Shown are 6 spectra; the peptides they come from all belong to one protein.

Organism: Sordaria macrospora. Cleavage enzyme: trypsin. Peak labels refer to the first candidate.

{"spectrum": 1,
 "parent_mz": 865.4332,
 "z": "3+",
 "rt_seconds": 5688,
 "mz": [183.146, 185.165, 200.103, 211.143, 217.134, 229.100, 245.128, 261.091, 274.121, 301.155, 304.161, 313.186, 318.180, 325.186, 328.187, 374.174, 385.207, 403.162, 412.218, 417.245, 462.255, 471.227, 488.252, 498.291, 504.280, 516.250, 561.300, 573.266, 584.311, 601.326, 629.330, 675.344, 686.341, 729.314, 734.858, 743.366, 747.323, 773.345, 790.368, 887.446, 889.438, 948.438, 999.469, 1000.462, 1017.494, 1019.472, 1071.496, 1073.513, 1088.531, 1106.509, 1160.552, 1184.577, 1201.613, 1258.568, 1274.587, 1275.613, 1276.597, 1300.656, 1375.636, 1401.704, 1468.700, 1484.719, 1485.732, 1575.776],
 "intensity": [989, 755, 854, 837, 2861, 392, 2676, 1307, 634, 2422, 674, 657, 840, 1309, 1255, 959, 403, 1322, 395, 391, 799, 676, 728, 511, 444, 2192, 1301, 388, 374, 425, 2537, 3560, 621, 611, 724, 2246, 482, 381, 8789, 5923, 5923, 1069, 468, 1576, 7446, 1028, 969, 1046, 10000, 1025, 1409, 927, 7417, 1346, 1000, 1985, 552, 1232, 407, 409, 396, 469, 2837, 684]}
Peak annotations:
ion	m/z
y10	1088.53
y7	790.37
y9	1017.49
y11	1201.61
y8	889.44
y6	675.34
b6	629.33
b5	516.25
y9-NH3	1000.46
b4	403.16
internal-ME	261.09
y5	561.30
b9	948.44
b10	1019.47
b11	1106.51
y10-NH3	1071.50
internal-MEL	374.17
y11-NH3	1184.58
internal-AQ	200.10
a5	488.25
y15	1575.78
y2	304.16
internal-IAQ	313.19
b3	274.12
b7	686.34
b13-H2O	1276.60
y9-H2O	999.47
y4	504.28
b14-H2O	1375.64
y3	417.25
y7-NH3	773.35
Candidate: AAMELLGDFASSTVIAQVDNGSLER (firm, 99%)

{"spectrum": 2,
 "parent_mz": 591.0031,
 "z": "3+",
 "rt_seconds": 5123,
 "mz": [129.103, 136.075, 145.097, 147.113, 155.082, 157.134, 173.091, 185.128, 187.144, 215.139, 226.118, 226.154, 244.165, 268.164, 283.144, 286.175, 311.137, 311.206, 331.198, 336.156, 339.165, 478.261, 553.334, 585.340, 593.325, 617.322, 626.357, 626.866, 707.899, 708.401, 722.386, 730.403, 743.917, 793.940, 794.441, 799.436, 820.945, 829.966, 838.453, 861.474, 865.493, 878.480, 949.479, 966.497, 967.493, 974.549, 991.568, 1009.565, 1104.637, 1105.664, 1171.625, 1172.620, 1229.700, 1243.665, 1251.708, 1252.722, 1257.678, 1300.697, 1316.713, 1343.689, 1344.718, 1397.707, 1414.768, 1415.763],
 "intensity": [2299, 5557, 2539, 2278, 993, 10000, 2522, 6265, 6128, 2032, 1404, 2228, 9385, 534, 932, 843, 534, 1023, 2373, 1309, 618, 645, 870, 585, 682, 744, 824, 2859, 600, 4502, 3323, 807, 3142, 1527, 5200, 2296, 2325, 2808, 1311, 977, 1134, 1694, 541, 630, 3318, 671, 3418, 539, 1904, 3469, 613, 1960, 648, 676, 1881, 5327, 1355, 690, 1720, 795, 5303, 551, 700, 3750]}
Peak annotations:
ion	m/z
a2	157.13
y2	244.17
b2	185.13
immonium Y	136.08
y8	991.57
y6	722.39
internal-AT-CO	145.10
internal-AT	173.09
y3	331.20
y14-NH3(2+)	820.95
y1-H2O	129.10
y1	147.11
y2-H2O	226.15
y9	1104.64
y10	1251.71
y7	878.48
y13(2+)	793.94
internal-TAY	336.16
internal-AT-H2O	155.08
y7-NH3	861.47
internal-YF-CO	283.14
b3	286.18
y10(2+)	626.36
y11	1414.77
y8-NH3	974.55
y4	478.26
y11(2+)	707.90
b3-H2O	268.16
internal-YF	311.14
Candidate: LATAYFLLRPFFSPK (firm, 99%)

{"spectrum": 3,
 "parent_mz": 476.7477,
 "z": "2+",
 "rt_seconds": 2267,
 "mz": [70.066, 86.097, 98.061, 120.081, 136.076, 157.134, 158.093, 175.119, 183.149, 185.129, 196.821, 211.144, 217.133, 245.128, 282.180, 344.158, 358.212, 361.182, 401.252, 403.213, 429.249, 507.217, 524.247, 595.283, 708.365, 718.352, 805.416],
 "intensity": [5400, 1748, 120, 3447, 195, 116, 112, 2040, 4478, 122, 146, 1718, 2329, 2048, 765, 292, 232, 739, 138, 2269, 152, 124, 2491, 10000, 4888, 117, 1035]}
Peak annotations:
ion	m/z
y5	595.28
immonium P	70.07
y6	708.37
internal-PI-CO	183.15
immonium F	120.08
y4	524.25
a2	217.13
y7(2+)	403.21
b2	245.13
y1	175.12
immonium L/I	86.10
internal-PI	211.14
y7	805.42
internal-PIA	282.18
y3	361.18
y3-NH3	344.16
b3	358.21
immonium Y	136.08
b4	429.25
a4	401.25
y4-NH3	507.22
internal-IA	185.13
internal-IA-CO	157.13
y1-NH3	158.09
Candidate: FPIAYADR (firm, 99%)

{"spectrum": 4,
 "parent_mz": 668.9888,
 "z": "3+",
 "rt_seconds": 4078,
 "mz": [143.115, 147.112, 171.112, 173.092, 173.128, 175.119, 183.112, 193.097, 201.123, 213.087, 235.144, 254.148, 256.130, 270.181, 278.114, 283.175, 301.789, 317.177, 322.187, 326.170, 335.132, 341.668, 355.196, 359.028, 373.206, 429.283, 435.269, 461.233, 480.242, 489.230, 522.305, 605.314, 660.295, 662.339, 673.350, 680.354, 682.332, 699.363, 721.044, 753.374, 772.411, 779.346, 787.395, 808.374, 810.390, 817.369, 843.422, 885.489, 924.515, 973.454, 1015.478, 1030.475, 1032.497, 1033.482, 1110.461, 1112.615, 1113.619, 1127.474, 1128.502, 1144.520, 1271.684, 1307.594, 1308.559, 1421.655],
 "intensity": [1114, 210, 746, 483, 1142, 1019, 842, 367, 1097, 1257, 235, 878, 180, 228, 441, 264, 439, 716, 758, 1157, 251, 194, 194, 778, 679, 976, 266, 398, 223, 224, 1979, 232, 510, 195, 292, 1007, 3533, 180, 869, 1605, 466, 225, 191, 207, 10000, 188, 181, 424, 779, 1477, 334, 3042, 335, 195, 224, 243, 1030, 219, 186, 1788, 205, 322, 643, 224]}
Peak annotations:
ion	m/z
y7	810.39
y5	682.33
y9	1030.48
y4	522.31
y10	1144.52
y6	753.37
y8	973.45
internal-PD	213.09
internal-PDL	326.17
a2	173.13
b2	201.12
y1	175.12
b7-H2O	680.35
b3-H2O	254.15
b2-H2O	183.11
y2	322.19
b4	373.21
internal-PDLYNG	660.30
internal-TA	173.09
internal-YN	278.11
b10	1032.50
b10-NH3	1015.48
y11	1307.59
y3	435.27
internal-YNG	335.13
internal-PDLY	489.23
y5(2+)	341.67
b4-H2O	355.20
b8-H2O	843.42
Candidate: VTATPDLYNGYGAC(cam)SIFR (firm, 99%)

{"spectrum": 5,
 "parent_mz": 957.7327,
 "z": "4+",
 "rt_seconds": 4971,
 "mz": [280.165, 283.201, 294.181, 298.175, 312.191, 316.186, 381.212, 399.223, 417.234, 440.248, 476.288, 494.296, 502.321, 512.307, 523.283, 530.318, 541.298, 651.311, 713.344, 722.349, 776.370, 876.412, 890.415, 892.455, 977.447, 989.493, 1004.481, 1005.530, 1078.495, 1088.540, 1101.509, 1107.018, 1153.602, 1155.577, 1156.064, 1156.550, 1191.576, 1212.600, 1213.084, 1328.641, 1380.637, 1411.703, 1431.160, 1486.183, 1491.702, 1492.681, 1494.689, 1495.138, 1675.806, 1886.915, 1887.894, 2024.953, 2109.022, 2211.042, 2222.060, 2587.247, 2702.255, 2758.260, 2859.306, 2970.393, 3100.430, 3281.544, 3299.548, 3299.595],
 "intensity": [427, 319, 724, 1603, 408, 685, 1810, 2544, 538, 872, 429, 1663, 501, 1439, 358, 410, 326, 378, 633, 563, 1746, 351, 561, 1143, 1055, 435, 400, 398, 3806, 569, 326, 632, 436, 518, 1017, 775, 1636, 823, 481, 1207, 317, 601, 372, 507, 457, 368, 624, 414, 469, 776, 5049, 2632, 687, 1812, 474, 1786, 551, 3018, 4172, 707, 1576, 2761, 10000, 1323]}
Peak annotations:
ion	m/z
y17	1887.89
y10	1078.50
y29-NH3	3281.54
y18	2024.95
b4-H2O	399.22
y19	2211.04
y7	776.37
y11	1191.58
b3-H2O	298.18
b5-H2O	512.31
y12	1328.64
y9	977.45
internal-PTLQ	440.25
internal-TLP-H2O	294.18
y26-NH3	2970.39
b3	316.19
b29(3+)	1088.54
y8	890.42
b4	417.23
a5	502.32
y15	1675.81
y13	1491.70
b5	530.32
internal-TLP	312.19
y18-NH3(2+)	1004.48
internal-PTLQT	541.30
Candidate: TLTTLPTLQTGDYIVWHPDLAYHITSNPNTMASR (firm, 99%)

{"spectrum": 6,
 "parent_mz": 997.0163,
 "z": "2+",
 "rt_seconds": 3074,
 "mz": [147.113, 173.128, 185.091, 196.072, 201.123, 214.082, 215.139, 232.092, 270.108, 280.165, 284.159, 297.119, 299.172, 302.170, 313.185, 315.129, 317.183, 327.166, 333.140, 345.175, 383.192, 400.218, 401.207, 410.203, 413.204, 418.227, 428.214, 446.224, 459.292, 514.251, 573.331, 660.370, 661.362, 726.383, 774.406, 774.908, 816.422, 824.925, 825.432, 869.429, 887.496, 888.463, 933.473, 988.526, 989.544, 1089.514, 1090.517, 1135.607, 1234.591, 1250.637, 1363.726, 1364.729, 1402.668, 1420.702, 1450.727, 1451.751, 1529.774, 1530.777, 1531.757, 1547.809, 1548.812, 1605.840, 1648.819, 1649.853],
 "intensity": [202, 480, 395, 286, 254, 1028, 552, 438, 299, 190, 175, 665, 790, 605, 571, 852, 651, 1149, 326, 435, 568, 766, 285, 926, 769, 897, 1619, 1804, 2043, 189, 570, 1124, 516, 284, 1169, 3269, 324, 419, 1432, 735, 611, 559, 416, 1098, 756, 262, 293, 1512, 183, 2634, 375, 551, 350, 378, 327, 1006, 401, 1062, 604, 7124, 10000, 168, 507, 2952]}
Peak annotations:
ion	m/z
y14+i	1548.81
y14	1547.81
y11	1250.64
y4	459.29
b5	446.22
b5-H2O	428.21
y10	1135.61
y14(2+)	774.41
b4-H2O	327.17
y6	660.37
y9	988.53
y14-NH3	1530.78
b3-H2O	214.08
a5	418.23
internal-PSID	413.20
a4	317.18
y8	887.50
internal-SIT	302.17
internal-PSK	313.19
y5	573.33
internal-IT	215.14
y12+i	1364.73
internal-SI-CO	173.13
b3	232.09
b4	345.18
y15(2+)	824.93
y14-H2O	1529.77
internal-PS	185.09
b14	1420.70
y12	1363.73
b14-H2O	1402.67
y13	1450.73
y15-NH3(2+)	816.42
internal-SI	201.12
y1	147.11
internal-SIT-H2O	284.16
Candidate: GSSITPSIDFTNISNPSKK (firm, 99%)

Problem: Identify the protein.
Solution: DUF1479 domain protein (SMACR_09161, A0A8S8ZTB3).

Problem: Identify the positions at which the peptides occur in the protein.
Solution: GSSITPSIDFTNISNPSKK (255-273), FPIAYADR (365-372), AAMELLGDFASSTVIAQVDNGSLER (404-428), VTATPDLYNGYGACSIFR (460-477), LATAYFLLRPFFSPK (501-515), TLTTLPTLQTGDYIVWHPDLAYHITSNPNTMASR (570-603).

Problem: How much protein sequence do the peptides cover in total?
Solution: Sequence coverage is 14% (119 of 850 residues).